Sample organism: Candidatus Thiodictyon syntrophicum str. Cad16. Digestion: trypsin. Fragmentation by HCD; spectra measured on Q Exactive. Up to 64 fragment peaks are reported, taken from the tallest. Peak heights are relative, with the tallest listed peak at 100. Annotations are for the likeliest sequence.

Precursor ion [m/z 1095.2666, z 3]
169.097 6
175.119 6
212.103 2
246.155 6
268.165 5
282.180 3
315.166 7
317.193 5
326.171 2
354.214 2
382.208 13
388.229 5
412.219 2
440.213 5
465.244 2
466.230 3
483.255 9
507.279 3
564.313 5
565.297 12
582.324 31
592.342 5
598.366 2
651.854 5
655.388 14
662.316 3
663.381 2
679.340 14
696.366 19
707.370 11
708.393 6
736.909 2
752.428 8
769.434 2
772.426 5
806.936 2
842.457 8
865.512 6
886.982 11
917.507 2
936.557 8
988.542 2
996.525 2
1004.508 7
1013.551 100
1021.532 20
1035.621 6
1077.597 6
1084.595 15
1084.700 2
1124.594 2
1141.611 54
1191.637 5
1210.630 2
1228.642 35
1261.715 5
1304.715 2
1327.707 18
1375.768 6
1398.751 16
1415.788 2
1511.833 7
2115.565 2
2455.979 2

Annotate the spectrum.
175.119	y1
246.155	y2
317.193	y3
388.229	y4
598.366	y6
655.388	y7
769.434	y8
1013.551	y10
507.279	y10 2+
1084.595	y11
1141.611	y12
1228.642	y13
1327.707	y14
1398.751	y15
1511.833	y16
315.166	b3
412.219	b4
483.255	b5
582.324	b6
696.366	b7
1021.532	b10
1415.788	b14
996.525	y10-NH3
1124.594	y12-NH3
1210.630	y13-H2O
465.244	b5-H2O
466.230	b5-NH3
564.313	b6-H2O
565.297	b6-NH3
679.340	b7-NH3
1004.508	b10-NH3
169.097	internal PA
212.103	internal NP
268.165	internal PAV
282.180	internal PAL
326.171	internal PEV
382.208	internal NPAV
440.213	internal VNPE

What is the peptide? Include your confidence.
SLNPAVNPEVPALIGASAALAVSGAPFNGPIAAAR [99%]

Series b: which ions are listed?
b3, b4, b5, b6, b7, b10 and b14.

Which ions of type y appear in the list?
y1, y2, y3, y4, y6, y7, y8, y10, y11, y12, y13, y14, y15 and y16.